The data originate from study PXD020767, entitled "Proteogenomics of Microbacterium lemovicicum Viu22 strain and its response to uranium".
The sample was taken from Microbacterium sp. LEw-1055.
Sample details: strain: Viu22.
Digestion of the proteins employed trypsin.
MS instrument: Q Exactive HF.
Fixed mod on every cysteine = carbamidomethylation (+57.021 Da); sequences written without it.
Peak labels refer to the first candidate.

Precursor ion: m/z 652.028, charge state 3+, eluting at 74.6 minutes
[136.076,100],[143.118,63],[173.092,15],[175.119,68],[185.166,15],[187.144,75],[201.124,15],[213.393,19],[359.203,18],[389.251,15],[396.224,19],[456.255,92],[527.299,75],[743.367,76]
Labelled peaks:
- 456.255: y4
- 743.367: y7
- 527.299: y5
- 187.144: a2
- 175.119: y1
- 359.203: y3
- 173.092: int(AT)
- 201.124: int(TV)
Sequence: TLQQLLKDATVSEAPPSR
Assignment confidence: fairly confident
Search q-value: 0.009; Order taken from the database: T1-V11, S12-E13, P16-S17